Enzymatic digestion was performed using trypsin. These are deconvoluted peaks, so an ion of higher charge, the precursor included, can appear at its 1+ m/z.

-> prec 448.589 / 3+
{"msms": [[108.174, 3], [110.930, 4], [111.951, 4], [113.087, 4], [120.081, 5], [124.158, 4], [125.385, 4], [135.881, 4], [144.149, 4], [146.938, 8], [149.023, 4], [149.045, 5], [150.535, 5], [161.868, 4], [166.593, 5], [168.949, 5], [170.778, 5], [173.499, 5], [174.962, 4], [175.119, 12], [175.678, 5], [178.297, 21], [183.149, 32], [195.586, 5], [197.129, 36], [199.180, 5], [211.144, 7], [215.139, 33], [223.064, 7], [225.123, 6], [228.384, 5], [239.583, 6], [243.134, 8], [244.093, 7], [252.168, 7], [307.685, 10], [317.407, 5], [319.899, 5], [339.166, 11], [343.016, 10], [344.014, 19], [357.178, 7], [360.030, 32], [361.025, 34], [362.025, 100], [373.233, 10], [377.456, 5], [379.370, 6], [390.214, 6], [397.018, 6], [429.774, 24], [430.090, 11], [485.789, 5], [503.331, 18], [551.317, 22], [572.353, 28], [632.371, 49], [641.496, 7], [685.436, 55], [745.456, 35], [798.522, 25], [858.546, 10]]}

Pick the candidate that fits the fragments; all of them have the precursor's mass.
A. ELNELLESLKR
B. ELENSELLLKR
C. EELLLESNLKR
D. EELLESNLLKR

A; ELNELLESLKR. b and y ions with a match: 11 for A, 5 for B, 1 for C and 1 for D.

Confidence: 0.99
Ions assigned:
y1	175.119
a2	215.139
b2-H2O	225.123
b2	243.134
y4 2+	252.168
y5-H2O 2+	307.685
b3-H2O	339.166
b3	357.178
y6 2+	373.233
y7 2+	429.774
y4	503.331
y9 2+	551.317
y5	632.371
y6	745.456
y7	858.546